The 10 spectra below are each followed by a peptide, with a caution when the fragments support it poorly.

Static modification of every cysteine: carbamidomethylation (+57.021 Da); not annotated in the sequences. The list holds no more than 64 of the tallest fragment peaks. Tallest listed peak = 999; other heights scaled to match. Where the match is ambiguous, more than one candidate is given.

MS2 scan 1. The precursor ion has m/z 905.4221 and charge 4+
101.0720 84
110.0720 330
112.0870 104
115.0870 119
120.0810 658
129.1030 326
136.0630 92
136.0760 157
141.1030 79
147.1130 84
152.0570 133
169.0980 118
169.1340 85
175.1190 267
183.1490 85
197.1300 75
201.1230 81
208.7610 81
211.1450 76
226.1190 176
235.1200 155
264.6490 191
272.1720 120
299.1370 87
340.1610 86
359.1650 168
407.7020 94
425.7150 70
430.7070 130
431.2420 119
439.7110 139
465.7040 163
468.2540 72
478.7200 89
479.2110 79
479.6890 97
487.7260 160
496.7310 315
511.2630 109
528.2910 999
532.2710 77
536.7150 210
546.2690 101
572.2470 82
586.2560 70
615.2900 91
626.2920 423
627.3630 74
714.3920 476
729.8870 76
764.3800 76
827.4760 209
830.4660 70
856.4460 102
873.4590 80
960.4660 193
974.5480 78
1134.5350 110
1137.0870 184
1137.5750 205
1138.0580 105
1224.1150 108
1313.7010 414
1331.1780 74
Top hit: DSRPTS[+79.9663]PHNVSSPVTYRPMDPQNFLSVPGAAGR via the M+1 peak
Confidence in the match: about even
Next best: DSRPT[+79.9663]SPHNVSSPVTYRPMDPQNFLSVPGAAGR via the M+1 peak [less likely]
Same sequence; the site is what is uncertain.
Assigned peaks under the best match:
imm. Q 101.0720
imm. H 110.0720
imm. R-17 112.0870
imm. F 120.0810
imm. Y 136.0760
internal-PV-28 169.1340
y1 175.1190
internal-PV 197.1300
internal-VT 201.1230
internal-PQ 226.1190
internal-PH 235.1200
y6(2+) 264.6490
internal-PQN 340.1610
b3 359.1650
b8-98(2+) 430.7070
y5 431.2420
b8(2+) 479.6890
b9-98(2+) 487.7260
y6-17 511.2630
y6 528.2910
b9(2+) 536.7150
b10(2+) 586.2560
b6-98 626.2920
y7 627.3630
y8 714.3920
y9 827.4760
y10 974.5480
y21(2+) 1137.0870
y23(2+) 1224.1150
y13 1313.7010

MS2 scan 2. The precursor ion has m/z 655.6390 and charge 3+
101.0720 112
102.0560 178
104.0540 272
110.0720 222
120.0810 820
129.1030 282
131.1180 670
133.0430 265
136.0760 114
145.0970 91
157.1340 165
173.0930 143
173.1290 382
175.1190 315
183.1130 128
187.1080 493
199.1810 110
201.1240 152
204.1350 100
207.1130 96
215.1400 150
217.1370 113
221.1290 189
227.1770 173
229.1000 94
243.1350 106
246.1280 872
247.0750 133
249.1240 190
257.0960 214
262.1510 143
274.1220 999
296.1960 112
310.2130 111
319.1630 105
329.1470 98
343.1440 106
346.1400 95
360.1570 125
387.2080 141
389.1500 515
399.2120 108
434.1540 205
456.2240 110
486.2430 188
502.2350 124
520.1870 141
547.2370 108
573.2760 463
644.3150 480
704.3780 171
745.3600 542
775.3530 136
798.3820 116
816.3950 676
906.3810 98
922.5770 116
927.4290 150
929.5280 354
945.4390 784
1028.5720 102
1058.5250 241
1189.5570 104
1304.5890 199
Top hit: ICLCIDMIEATASSHSR via the M+1 peak
Confidence in the match: almost certain
From protein: ATP-dependent 6-phosphofructokinase (emp-3, Q7SI23)
Organism: Neurospora crassa
Residues the ladder does not order: I1-C2
Assigned peaks:
imm. E 102.0560
imm. M 104.0540
imm. H 110.0720
imm. C(cam) 133.0430
internal-AT-28 145.0970
internal-AT 173.0930
y1 175.1190
internal-IE-28 215.1400
internal-IE 243.1350
a2 246.1280
internal-DM 247.0750
y2 262.1510
b2 274.1220
internal-IDM 360.1570
b3 387.2080
internal-CID 389.1500
y3 399.2120
internal-CLC 434.1540
y4 486.2430
internal-LCID 502.2350
internal-CIDM 520.1870
b4 547.2370
y5 573.2760
y6 644.3150
y7 745.3600
b6 775.3530
y8-18 798.3820
y8 816.3950
b7 906.3810
y9-18 927.4290
y9 945.4390
y10 1058.5250
y11 1189.5570
y12 1304.5890

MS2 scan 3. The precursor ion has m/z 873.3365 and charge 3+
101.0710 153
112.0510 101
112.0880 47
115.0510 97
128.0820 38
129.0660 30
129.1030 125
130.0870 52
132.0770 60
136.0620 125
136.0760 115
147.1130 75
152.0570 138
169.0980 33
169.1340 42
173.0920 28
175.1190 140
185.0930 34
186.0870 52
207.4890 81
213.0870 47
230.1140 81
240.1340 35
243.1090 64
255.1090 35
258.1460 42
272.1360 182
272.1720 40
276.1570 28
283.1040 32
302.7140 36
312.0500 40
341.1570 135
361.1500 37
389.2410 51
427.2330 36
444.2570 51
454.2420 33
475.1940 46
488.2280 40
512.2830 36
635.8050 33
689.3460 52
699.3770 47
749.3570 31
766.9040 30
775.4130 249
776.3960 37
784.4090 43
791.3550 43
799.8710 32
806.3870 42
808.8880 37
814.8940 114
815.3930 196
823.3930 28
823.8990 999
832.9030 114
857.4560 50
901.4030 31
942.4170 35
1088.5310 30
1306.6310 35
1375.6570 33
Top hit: GGQGGYTSDMQS[+79.9663]PGRSS[+79.9663]DAGGDLEK via the M+1 peak
Confidence in the match: less likely
Next best: GGQGGYTSDMQS[+79.9663]PGRS[+79.9663]SDAGGDLEK via the M+1 peak [less likely]; GGQGGY[+79.9663]TSDMQSPGRSS[+79.9663]DAGGDLEK via the M+1 peak [less likely]; GGQGGY[+79.9663]TSDMQSPGRS[+79.9663]SDAGGDLEK via the M+1 peak [less likely]
Same sequence; the site is what is uncertain.
Assigned peaks under the best match:
imm. Q 101.0710
imm. R-17 112.0880
b2 115.0510
y1-18 129.1030
y1-17 130.0870
imm. Y 136.0760
y1 147.1130
b3 243.1090
y2-18 258.1460
y2 276.1570
b4-17 283.1040
y3 389.2410
y13-98(2+) 635.8050
y7 689.3460

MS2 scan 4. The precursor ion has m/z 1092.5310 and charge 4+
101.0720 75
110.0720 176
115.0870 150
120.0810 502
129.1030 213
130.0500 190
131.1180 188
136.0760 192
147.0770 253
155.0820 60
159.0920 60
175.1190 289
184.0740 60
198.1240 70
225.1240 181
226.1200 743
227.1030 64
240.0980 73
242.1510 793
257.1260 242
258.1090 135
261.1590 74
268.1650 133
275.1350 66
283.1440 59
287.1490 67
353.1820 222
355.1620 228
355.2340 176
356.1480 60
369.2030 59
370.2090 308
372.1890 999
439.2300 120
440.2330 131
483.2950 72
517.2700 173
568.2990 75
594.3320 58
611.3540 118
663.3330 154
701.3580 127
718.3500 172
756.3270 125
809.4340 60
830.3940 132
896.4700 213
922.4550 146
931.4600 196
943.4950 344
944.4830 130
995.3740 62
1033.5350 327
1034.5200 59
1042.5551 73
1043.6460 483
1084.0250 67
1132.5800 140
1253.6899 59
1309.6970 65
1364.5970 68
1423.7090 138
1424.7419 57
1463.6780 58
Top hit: IQLQQLVAATGNPNEHGTDESLAEDFYYQVHSQIQAGHR via the M+2 peak
Confidence in the match: more likely than not
Next best: IQLQQLVAATGN[+0.9840]PNEHGTDESLAEDFYYQVHSQIQAGHR via the M+1 peak [less likely]; IQLQQLVAATGNPN[+0.9840]EHGTDESLAEDFYYQVHSQIQAGHR via the M+1 peak [less likely]
Either deamidation, or the instrument picked a heavier isotope.
From protein: Topisomerase II associated protein (NCU06540, Q7S9I6)
Organism: Neurospora crassa
Assigned peaks under the best match:
imm. Q 101.0720
imm. H 110.0720
imm. F 120.0810
imm. Y 136.0760
y1 175.1190
b2-17 225.1240
b2 242.1510
internal-QAG 257.1260
b3 355.2340
y3 369.2030
internal-QLQ 370.2090
y4 440.2330
b4 483.2950
y9(2+) 517.2700
y5 568.2990
b5-17 594.3320
b5 611.3540
y7 809.4340
y8 896.4700
y9 1033.5350
y10 1132.5800
y12 1423.7090

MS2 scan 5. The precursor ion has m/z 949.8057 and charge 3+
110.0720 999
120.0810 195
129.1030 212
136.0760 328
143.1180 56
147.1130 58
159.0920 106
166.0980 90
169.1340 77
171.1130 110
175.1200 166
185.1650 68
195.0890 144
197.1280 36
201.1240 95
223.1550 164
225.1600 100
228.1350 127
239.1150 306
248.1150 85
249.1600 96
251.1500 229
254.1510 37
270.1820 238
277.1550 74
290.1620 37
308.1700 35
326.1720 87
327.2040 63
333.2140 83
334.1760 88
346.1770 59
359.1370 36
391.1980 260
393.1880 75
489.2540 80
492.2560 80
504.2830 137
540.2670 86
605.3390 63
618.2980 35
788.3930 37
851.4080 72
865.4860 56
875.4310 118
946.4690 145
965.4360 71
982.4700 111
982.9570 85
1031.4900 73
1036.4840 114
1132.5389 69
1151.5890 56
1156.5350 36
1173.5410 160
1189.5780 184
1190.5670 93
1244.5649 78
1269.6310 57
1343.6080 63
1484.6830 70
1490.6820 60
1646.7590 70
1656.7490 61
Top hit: HTATVIFIHGLGDTGHGWASAVEQWR via the M+1 peak
Confidence in the match: highly likely
From protein: Acyl-protein thioesterase 1 (B2J23.070, Q9HFJ5)
Organism: Neurospora crassa
Residues the ladder does not order: H1-T2, A3-I8, H9-L11, G12-D13, T14-H16, A21-V22, Q24-W25
Assigned peaks:
imm. H 110.0720
imm. F 120.0810
imm. W 159.0920
y1 175.1200
internal-GLG 228.1350
b2 239.1150
internal-IHG 308.1700
b4-18 393.1880
y3 489.2540
b5-18 492.2560
b6-18 605.3390
y4 618.2980
y6 788.3930
b8-18 865.4860
y7 875.4310
y8 946.4690
y18(2+) 982.4700
y9 1132.5389
y10 1189.5780
y13 1484.6830
y15 1656.7490

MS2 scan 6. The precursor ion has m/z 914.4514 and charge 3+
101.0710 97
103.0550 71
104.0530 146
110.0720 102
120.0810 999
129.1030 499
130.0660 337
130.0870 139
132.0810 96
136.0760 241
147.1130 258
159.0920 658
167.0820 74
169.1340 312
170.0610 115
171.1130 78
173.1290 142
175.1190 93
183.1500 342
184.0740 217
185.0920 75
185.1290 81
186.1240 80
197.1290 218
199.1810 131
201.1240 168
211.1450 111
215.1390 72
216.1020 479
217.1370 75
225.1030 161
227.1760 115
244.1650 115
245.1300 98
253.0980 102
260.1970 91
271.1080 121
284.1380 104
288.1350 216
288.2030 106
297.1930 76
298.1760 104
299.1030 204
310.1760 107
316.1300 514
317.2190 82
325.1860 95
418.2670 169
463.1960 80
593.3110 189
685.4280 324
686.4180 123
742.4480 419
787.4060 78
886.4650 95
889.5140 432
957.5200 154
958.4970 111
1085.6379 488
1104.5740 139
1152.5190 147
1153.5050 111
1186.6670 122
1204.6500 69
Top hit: WEFSMTTEDGKELTPVFGPGLTGLK via the M+1 peak
Confidence in the match: highly likely
From protein: Ubiquitin carboxyl-terminal hydrolase (NCU05777, Q7S5R6)
Organism: Neurospora crassa
Residues the ladder does not order: W1-E2, S4-T14, P15-V16, P19-L21
Assigned peaks:
imm. M 104.0530
imm. F 120.0810
y1-18 129.1030
y1-17 130.0870
y1 147.1130
imm. W 159.0920
internal-PV-28 169.1340
internal-GL 171.1130
internal-GK 186.1240
internal-PV 197.1290
y4-17(2+) 201.1240
internal-LT 215.1390
y2 260.1970
a2 288.1350
internal-TPV 298.1760
b2 316.1300
y3 317.2190
internal-GPGL 325.1860
y4 418.2670
b3 463.1960
y7 685.4280
y8 742.4480
y9 889.5140
y11 1085.6379

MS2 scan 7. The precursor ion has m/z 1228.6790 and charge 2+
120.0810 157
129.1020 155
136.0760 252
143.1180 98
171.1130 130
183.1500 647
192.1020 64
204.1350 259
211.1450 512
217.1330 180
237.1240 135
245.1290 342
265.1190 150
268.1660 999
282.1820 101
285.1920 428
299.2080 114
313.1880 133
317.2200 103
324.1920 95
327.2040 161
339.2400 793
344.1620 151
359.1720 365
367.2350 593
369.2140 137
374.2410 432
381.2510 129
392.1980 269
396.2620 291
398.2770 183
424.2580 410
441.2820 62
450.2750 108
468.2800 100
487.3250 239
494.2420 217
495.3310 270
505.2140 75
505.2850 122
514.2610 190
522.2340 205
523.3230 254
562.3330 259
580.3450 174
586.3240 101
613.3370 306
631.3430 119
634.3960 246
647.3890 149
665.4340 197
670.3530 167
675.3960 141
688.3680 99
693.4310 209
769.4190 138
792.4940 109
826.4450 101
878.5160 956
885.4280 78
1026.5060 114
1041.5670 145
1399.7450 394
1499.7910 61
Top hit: YTPLGVGVGIVPFNYPFFLGLGK via the M+1 peak
Confidence in the match: almost certain
From protein: aldehyde dehydrogenase (NAD(+)) (NCU09648, Q7S275)
Organism: Neurospora crassa
Residues the ladder does not order: Y1-T2, P3-V6, V8-V11, P12-Y15, P16-F17, G22-K23
Assigned peaks:
imm. F 120.0810
y1-18 129.1020
imm. Y 136.0760
y2 204.1350
a2 237.1240
b2 265.1190
internal-PLG 268.1660
y3-18 299.2080
internal-GVGV 313.1880
y3 317.2200
internal-LGVG 327.2040
b3-18 344.1620
internal-PFN 359.1720
internal-PLGV 367.2350
internal-TPLG 369.2140
y4 374.2410
internal-PFF 392.1980
internal-PLGVG 424.2580
y5 487.3250
internal-PFFL 505.2850
internal-PFNY 522.2340
internal-PLGVGV 523.3230
b6-18 613.3370
b6 631.3430
y6 634.3960
b7-18 670.3530
b7 688.3680
b8-18 769.4190
b9-18 826.4450
y8 878.5160
y12 1399.7450

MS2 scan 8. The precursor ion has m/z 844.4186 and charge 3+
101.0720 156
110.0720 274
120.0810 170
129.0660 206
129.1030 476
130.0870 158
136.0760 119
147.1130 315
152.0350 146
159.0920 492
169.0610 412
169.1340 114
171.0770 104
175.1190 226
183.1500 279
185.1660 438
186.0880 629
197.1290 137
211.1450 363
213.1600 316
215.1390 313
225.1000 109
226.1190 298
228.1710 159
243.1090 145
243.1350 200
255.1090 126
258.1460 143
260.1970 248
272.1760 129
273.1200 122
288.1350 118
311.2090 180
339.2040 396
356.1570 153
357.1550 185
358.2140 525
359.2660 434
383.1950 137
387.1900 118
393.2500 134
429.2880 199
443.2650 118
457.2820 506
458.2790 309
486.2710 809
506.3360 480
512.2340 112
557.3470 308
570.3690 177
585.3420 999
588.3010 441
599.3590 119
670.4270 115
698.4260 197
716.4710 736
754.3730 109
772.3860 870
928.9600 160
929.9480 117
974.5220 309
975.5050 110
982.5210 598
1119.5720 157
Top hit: GQSTWLTETYAATHPIPSPSQEK via the M+2 peak
Confidence in the match: highly likely
From protein: Uncharacterized protein (NCU06915, Q7S3D8)
Organism: Neurospora crassa
Residues the ladder does not order: G1-Q2, T4-L6, T7-T13, P15-I16, P17-S18, P19-E22
Assigned peaks:
imm. Q 101.0720
imm. H 110.0720
y1-18 129.1030
y1-17 130.0870
imm. Y 136.0760
y1 147.1130
imm. W 159.0920
b2-17 169.0610
b2 186.0880
b3-18 255.1090
y2-18 258.1460
b3 273.1200
b4-18 356.1570
y3-17 387.1900
y5 588.3010
y7-18 754.3730
y7 772.3860
y17(2+) 928.9600
y9 982.5210
y10 1119.5720

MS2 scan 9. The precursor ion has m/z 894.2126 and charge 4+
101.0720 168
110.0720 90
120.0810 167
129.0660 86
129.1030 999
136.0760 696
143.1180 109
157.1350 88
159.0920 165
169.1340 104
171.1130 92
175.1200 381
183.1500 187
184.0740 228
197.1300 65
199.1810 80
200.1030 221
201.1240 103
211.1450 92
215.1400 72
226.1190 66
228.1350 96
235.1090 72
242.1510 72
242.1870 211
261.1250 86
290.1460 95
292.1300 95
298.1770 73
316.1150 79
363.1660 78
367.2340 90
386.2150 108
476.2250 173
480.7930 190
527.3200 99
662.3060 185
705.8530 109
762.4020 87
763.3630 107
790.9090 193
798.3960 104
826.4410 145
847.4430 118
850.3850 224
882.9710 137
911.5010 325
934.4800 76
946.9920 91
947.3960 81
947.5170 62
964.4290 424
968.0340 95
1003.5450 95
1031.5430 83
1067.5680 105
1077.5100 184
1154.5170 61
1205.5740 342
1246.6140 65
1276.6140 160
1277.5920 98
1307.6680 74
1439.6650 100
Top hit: LKPISTKPSHDGYVQLGIAQYAGALNSTWWDR via the M+1 peak
Confidence in the match: highly likely
From protein: Vacuolar aspartyl aminopeptidase Lap4 (NCU04192, Q1K7D9)
Organism: Neurospora crassa
Residues the ladder does not order: L1-K2, P3-V14, G23-A24
Assigned peaks:
imm. Q 101.0720
imm. H 110.0720
internal-AG 129.0660
imm. Y 136.0760
internal-LG-28 143.1180
imm. W 159.0920
internal-LG 171.1130
y1 175.1200
internal-PI-28 183.1500
internal-AQ 200.1030
internal-IS 201.1240
internal-PI 211.1450
internal-VQ 228.1350
internal-YA 235.1090
internal-QL 242.1510
b2 242.1870
y2 290.1460
internal-QY 292.1300
internal-PIS 298.1770
internal-AQY 363.1660
y3 476.2250
internal-PISTK 527.3200
y4 662.3060
b14(2+) 762.4020
y5 763.3630
b15(2+) 826.4410
y6 850.3850
b16(2+) 882.9710
b17(2+) 911.5010
y7-17 947.3960
y7 964.4290
b18(2+) 968.0340
b19(2+) 1003.5450
b20(2+) 1067.5680
y8 1077.5100
y10 1205.5740
y11 1276.6140
y12 1439.6650

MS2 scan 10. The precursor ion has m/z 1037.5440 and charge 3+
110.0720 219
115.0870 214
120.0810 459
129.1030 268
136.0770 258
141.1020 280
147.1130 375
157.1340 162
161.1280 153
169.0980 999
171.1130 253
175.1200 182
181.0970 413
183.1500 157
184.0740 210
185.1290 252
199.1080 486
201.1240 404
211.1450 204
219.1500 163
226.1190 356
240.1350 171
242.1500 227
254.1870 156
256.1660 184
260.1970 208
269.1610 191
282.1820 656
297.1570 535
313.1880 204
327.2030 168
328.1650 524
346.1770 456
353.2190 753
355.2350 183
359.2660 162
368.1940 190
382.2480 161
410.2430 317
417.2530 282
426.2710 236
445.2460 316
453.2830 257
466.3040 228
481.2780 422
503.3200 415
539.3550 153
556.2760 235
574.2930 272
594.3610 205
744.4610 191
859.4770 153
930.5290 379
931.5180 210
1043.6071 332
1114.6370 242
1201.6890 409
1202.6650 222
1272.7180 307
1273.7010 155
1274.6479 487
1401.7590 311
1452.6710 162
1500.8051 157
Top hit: GAPAIAIVAALAASVELHNGSCTATGTEDVIK via the M+3 peak
Confidence in the match: highly likely
From protein: Methylthioribose-1-phosphate isomerase (mri-1, Q7S4G7)
Organism: Neurospora crassa
Residues the ladder does not order: G1-P3, V8-H18, N19-D29
Assigned peaks:
imm. H 110.0720
y1-18 129.1030
y1 147.1130
b3 226.1190
y2 260.1970
a4 269.1610
b4 297.1570
y3 359.2660
a5 382.2480
b5 410.2430
a6 453.2830
b6 481.2780
b7 594.3610
y14 1452.6710

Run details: Taxon: Neurospora crassa. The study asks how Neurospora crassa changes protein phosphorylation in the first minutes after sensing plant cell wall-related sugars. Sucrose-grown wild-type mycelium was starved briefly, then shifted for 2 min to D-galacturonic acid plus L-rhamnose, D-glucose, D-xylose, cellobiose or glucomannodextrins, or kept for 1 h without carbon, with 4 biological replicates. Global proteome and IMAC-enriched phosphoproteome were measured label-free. The enzyme used for digestion was trypsin. Recorded on Q Exactive.